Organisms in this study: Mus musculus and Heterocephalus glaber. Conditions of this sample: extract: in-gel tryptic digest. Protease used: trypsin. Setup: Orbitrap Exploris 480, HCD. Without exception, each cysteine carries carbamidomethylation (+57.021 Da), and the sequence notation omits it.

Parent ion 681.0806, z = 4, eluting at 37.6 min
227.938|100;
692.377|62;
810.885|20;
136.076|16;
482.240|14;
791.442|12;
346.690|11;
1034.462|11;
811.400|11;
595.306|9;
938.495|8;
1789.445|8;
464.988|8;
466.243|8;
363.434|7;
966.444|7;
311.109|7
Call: HSLQSGEEKENLPGNYM[+15.9949]VPIYSGR
Confidence in the match: 0.90
Other possibilities: -
Modified residues: oxidation on M17; Chemical formula: C117H181N33O40S; Calculated monoisotopic mass: 2720.2864 Da; Mass error: +2.5 ppm; Intensity explained: 49%; Bonds covered: 6 of 23; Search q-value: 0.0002; Residues whose order the peaks leave open: H1-Q4, S5-N15, P19-I20, Y21-R24
Labelled peaks: 136.076 immonium Y, 311.109 YM[+15.9949] internal, 346.690 y6++, 466.243 b4, 482.240 y4, 692.377 y6, 791.442 y7, 810.885 b15++, 938.495 y8